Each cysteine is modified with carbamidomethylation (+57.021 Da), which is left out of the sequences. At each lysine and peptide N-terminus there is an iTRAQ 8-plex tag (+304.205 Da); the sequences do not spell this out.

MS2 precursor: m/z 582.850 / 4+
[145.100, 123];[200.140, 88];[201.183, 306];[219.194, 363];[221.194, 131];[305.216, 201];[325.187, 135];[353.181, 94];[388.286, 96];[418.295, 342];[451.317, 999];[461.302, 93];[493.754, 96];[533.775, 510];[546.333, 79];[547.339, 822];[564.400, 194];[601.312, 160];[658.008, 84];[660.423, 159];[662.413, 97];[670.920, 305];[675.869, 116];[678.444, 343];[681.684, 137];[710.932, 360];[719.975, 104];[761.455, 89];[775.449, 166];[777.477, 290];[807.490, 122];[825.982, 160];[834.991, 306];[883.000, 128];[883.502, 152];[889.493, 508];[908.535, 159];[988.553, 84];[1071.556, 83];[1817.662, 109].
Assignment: LEIDGGVKTENIK
Confidence in the match: secure, 99%
Mods: only the fixed ones; Molecular formula: C82[13C]21H178N25[15N]3O31; Bond coverage: 11 of 12; Precursor neutral mass: 2327.371 Da; Order not shown by the fragments: none
Peak labels: 305.216 (whole tag) | 418.295 (b1) | 451.317 (y1) | 547.339 (b2) | 564.400 (y2) | 660.423 (b3) | 662.413 (y6-NH3++) | 670.920 (y6++) | 678.444 (y3) | 710.932 (b8++) | 761.455 (b9++) | 775.449 (b4) | 777.477 (y9++) | 807.490 (y4) | 825.982 (b10++) | 834.991 (y10++) | 883.000 (b11++) | 883.502 (b11++ isotope) | 889.493 (b6) | 908.535 (y5) | 988.553 (b7)

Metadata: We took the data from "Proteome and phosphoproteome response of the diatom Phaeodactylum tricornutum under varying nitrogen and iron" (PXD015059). Material from Phaeodactylum tricornutum was analysed. Sample details: material: cells; fraction: fraction 3. MS instrument: LTQ Orbitrap Velos.